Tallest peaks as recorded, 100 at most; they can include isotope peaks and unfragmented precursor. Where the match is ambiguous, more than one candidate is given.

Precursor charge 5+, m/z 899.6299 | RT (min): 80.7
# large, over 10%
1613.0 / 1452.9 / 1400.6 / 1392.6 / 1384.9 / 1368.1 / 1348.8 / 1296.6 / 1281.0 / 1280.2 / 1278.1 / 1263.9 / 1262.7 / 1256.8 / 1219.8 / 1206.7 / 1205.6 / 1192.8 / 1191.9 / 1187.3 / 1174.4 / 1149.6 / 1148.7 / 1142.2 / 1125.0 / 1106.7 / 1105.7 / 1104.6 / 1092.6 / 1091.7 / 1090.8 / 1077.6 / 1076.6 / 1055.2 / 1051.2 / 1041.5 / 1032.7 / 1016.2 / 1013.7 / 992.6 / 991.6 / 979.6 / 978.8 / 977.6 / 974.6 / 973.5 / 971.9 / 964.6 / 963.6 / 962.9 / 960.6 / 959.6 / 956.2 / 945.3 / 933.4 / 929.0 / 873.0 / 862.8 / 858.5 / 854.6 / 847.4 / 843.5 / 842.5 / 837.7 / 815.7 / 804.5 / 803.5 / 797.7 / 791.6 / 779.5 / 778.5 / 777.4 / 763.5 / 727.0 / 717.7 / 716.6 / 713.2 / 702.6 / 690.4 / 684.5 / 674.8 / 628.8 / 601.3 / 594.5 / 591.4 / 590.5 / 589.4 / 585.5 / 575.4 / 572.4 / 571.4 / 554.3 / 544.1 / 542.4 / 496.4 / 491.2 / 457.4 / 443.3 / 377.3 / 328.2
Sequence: R[+14.0157]PC[+57.0215]FSDLTLDETYVPKPFDEKFFTFHADIC[+57.0215]TLPDTEK, 55%; else RPC[+57.0215]FSD[+14.0157]LTLDETYVPKPFDEKFFTFHADIC[+57.0215]TLPDTEK, 25%
The doubt is over which residue is modified.
Fragment assignments for the first candidate:
y(3): 377.3
b(8)++: 496.4
y(5)-H2O: 571.4
b(4): 575.4
y(5): 589.4
y(5) isotope: 590.5
y(6): 702.6
b(6): 777.4
b(6) isotope: 778.5
y(7): 803.5
y(7) isotope: 804.5
y(8): 963.6
y(8) isotope: 964.6
b(8)-H2O: 973.5
b(8): 991.6
b(8) isotope: 992.6
y(25)+++: 1016.2
y(9): 1076.6
y(9) isotope: 1077.6
b(9): 1104.6
b(9) isotope: 1105.7
b(19)++: 1148.7
b(10): 1219.8
y(11): 1262.7
b(11): 1348.8
y(23)++: 1392.6
b(13): 1613.0

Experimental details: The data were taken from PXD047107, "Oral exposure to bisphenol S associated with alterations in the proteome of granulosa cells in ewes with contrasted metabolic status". Sample from Ovis aries. The study examines how chronic oral bisphenol S exposure (0 or 50 µg/kg/day) affects the granulosa cell proteome of ewes on restricted or well-fed diets, in a 2x2 design with 4 pooled biological replicates per group. The sample: strain: Ile-de-France; material: granulosa cells from preovulatory follicles; fraction: gel band 1. Proteins were subjected to digestion with trypsin. Data were collected on LTQ Orbitrap Velos. MS2 resolution: low (0.5 m/z tolerance).